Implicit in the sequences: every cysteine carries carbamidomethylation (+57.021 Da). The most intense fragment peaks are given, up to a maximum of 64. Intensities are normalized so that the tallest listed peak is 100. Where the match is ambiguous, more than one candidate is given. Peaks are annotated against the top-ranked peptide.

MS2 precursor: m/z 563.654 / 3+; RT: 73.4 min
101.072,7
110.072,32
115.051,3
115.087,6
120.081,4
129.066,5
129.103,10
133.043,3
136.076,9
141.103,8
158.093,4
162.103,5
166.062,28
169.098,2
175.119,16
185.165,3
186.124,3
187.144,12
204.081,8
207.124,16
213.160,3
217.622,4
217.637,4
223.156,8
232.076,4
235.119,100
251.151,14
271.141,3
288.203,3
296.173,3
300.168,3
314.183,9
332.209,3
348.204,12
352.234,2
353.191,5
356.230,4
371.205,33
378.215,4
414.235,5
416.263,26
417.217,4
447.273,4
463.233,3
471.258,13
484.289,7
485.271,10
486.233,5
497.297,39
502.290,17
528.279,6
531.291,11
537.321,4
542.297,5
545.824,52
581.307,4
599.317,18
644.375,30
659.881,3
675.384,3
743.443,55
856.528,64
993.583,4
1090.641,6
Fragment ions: [(175.12, "y1"), (288.20, "y2"), (416.26, "y3"), (531.29, "y4"), (644.38, "y5"), (743.44, "y6"), (856.53, "y7"), (993.58, "y8"), (497.30, "y8++"), (1090.64, "y9"), (545.82, "y9++"), (659.88, "y11++"), (129.07, "b2"), (371.21, "b3"), (484.29, "b4"), (599.32, "b5"), (417.22, "b7++"), (158.09, "y1-NH3"), (353.19, "b3-H2O"), (581.31, "b5-H2O"), (101.07, "a2"), (185.17, "int LV-CO"), (207.12, "int PH-CO"), (213.16, "int LV"), (223.16, "int HL-CO"), (235.12, "int PH"), (251.15, "int HL"), (300.17, "int GK[GG]"), (348.20, "int PHL"), (356.23, "int K[GG]L"), (447.27, "int PHLV"), (463.23, "int LDPH"), (471.26, "int K[GG]LD"), (528.28, "int GK[GG]LD"), (675.38, "int PHLVLD"), (110.07, "imm(H)")]
Proposed sequence: AGK[GG]LDPHLVLDQLR (confidence 0.99)
Elemental formula: C74H125N23O22
Monoisotopic mass: 1687.9370 Da
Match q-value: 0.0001

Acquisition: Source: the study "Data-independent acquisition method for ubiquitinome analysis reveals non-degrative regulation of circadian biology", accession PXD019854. This sample is of Homo sapiens origin. Recorded for this sample: strain: U2OS; material: cells; treatment: MG132 (proteasome inhibitor); dose: 10 µM; time: 4 h; medium: DMEM with 10% fetal bovine serum; extract: diGly (K-ε-GG) antibody enrichment; fraction: pool P1. Protease used: trypsin. Which instrument and fragmentation? Q Exactive and HCD.